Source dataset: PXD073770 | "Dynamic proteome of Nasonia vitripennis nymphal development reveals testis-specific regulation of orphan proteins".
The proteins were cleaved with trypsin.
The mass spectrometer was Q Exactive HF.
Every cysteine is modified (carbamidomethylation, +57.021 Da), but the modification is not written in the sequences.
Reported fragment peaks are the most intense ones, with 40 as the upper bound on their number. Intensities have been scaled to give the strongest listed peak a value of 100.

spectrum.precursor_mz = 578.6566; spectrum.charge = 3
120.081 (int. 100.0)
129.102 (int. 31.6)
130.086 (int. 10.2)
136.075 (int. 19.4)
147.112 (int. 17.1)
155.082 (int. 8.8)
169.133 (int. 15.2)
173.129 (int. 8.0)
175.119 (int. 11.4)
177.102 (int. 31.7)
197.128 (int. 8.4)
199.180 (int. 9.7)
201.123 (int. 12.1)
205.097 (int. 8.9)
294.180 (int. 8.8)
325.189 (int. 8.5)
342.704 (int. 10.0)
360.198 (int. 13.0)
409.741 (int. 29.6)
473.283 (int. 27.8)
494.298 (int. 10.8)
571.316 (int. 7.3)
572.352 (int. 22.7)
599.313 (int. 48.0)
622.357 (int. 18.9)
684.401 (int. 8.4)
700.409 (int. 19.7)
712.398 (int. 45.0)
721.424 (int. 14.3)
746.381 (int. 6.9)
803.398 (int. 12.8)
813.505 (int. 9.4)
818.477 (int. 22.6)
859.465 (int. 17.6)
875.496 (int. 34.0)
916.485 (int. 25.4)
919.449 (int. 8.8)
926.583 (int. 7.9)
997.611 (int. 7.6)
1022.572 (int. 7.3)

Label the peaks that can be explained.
{"147.112": "y1 +K", "294.180": "y2 +F", "494.298": "y4 +SI", "622.357": "y5 +Q", "721.424": "y6 +V", "818.477": "y7 +P", "409.741": "y7²⁺", "875.496": "y8 +G", "1022.572": "y9 +F", "599.313": "b5", "712.398": "b6 +I", "859.465": "b7 +F", "916.485": "b8 +G", "129.102": "y1-H2O", "130.086": "y1-NH3", "571.316": "a5", "684.401": "a6", "155.082": "GP internal", "169.133": "PV-CO internal", "173.129": "SI-CO internal", "177.102": "FG-CO internal", "197.128": "PV internal", "201.123": "SI internal", "205.097": "FG internal", "325.189": "PVQ internal", "120.081": "imm(F)"}

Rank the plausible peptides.
IAREEIFGPVQSIFK
Conf.: 0.99